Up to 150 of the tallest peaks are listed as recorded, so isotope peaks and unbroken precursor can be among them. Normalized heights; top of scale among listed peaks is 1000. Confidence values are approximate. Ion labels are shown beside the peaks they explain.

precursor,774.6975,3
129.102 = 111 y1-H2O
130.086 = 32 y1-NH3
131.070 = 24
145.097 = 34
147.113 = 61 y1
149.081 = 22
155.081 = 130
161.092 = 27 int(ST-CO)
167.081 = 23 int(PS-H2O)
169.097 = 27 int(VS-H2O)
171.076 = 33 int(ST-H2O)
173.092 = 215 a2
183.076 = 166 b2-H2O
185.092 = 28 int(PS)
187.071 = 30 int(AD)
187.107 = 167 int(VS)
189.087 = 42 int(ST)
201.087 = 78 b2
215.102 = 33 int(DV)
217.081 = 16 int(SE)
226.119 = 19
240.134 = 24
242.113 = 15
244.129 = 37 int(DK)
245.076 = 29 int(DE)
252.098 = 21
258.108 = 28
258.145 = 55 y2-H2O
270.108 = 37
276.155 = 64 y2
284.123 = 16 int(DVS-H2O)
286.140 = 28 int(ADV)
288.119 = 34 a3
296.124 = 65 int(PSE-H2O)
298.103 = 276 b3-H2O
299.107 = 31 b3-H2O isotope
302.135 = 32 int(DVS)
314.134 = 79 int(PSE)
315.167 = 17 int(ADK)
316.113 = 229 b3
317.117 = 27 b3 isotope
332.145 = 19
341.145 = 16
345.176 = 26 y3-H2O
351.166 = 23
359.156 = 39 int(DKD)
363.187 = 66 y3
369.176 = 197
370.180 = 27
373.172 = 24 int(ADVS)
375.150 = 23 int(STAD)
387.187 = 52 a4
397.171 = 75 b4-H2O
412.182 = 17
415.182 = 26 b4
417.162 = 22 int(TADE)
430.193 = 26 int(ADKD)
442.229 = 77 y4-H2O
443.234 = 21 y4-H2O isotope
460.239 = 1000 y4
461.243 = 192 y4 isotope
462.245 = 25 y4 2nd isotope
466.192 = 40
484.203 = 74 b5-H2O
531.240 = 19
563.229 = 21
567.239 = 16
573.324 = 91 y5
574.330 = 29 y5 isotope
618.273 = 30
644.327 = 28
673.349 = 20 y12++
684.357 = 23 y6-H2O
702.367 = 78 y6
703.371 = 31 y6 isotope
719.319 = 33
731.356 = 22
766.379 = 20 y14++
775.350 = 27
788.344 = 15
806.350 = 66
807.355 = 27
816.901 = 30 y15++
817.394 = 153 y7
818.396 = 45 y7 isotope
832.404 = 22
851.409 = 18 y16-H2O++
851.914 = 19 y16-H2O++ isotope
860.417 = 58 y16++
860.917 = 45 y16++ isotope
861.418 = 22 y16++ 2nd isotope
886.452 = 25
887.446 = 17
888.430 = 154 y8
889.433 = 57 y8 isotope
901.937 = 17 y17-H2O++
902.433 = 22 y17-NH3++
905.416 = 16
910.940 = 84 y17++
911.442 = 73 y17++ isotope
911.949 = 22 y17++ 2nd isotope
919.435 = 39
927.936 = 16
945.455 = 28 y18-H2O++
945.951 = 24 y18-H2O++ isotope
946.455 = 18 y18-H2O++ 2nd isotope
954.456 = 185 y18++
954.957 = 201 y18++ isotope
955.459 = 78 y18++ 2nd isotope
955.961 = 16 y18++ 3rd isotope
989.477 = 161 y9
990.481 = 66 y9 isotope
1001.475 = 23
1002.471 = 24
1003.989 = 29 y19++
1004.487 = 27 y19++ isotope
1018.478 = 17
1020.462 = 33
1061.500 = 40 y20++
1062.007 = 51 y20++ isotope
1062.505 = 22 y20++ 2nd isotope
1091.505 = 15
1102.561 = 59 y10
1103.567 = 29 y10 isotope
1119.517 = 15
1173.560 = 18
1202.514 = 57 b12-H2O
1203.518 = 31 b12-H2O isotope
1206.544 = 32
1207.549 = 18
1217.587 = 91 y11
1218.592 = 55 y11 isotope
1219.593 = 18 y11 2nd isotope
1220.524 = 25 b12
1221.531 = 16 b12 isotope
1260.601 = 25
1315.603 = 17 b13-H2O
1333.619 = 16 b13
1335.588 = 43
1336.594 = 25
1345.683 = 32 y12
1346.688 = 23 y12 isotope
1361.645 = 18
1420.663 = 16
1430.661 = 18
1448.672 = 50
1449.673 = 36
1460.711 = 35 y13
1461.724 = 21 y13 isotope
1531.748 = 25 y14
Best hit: EADVSTSTADKDLTADEIPSEK
Confidence in the match: confident
Formula: C95H156N24O43; Calculated monoisotopic mass: 2321.0758 Da; Precursor error: -2.2 ppm; Intensity explained: 81%; Bond coverage: 20 of 21; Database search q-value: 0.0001; Source protein: Uncharacterized protein (MARPO_0081s0068, A0A2R6WKH0); Organism: Marchantia polymorpha; Measured neutral mass: 2321.071 Da; Order not shown by the fragments: E1-A2

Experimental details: The sample analysed here came from Marchantia polymorpha. Protein digestion was performed with trypsin. Spectra were recorded on Orbitrap Exploris 480 using HCD fragmentation.